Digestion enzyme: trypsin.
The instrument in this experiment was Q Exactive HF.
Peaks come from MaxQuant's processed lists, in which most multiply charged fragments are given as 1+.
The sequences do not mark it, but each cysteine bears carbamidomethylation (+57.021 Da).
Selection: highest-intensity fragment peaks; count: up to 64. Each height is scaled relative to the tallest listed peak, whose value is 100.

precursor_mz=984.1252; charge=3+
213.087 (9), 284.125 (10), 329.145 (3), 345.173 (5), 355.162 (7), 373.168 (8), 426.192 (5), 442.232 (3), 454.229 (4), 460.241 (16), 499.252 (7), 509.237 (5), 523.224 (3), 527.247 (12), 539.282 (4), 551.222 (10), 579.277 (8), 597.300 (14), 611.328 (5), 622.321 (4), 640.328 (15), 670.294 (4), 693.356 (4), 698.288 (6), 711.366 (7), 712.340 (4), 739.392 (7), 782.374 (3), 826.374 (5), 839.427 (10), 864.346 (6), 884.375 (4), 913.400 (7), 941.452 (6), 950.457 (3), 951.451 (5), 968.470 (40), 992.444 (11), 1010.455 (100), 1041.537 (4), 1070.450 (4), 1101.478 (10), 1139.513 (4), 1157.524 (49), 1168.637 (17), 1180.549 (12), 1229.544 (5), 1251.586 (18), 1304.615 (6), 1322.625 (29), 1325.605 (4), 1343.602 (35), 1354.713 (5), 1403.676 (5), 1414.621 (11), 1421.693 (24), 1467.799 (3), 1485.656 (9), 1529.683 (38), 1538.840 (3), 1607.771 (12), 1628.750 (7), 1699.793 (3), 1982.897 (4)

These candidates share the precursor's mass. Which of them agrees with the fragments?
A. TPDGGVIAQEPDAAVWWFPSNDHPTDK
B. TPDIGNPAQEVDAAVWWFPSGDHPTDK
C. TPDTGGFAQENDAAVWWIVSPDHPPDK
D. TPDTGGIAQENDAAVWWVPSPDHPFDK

Candidate A: TPDGGVIAQEPDAAVWWFPSNDHPTDK.

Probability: 0.95
Peak identities: y4 460.241 | y5 597.300 | y7 826.374 | y8 913.400 | y9 1010.455 | y10 1157.524 | y11 1343.602 | y12 1529.683 | y13 1628.750 | y14 1699.793 | y17 1982.897 | b6 527.247 | b7 640.328 | b8 711.366 | b9 839.427 | b10 968.470 | b12 1180.549 | b13 1251.586 | b14 1322.625 | b15 1421.693 | b16 1607.771 | y4-H2O 442.232 | y9-H2O 992.444 | y10-H2O 1139.513 | b6-H2O 509.237 | b7-H2O 622.321 | b8-H2O 693.356 | b10-H2O 950.457 | b10-NH3 951.451 | b14-H2O 1304.615 | b15-H2O 1403.676 | a6 499.252 | internal PD 213.087 | internal PDA 284.125 | internal AQE 329.145 | internal WW-CO 345.173 | internal QEP 355.162 | internal WW 373.168 | internal PDAAV 454.229 | internal PDGGVI 539.282 | internal PSNDH 551.222